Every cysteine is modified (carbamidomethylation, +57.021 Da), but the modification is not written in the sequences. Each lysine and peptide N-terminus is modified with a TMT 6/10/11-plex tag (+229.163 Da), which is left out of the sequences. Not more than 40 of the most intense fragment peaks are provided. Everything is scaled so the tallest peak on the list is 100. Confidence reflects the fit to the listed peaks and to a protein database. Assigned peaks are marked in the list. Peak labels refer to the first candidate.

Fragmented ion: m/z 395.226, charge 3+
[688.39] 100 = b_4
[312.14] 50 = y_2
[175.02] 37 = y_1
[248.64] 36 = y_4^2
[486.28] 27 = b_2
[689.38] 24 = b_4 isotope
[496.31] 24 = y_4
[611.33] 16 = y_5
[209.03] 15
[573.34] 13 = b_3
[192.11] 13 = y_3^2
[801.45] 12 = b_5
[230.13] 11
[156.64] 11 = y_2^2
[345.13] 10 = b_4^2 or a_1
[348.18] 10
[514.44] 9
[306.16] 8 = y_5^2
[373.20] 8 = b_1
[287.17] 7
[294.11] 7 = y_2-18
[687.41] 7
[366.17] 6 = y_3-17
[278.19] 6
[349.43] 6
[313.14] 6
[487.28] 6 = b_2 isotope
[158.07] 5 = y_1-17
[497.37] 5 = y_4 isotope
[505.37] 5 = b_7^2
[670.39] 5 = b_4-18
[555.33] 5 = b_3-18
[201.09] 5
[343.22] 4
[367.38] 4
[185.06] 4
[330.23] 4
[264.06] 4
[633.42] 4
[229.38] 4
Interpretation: E(+14.02)LSDIAHR (90%)
PTMs: methylation on E1 | Order not fixed by the main ion series: none

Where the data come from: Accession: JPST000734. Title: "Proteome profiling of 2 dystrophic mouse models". Sample origin: Mus musculus. Sample details: strain: C57BL/6 background; material: tibialis anterior muscle; health: mixed: healthy and Duchenne muscular dystrophy models; time: 16 weeks of age; multiplexed genotypes: wild type, mdx, mdx52 (3 mice each). Protease: trypsin. Instrument: Q Exactive; fragmentation: CID. Fragment tolerance: 0.5 m/z.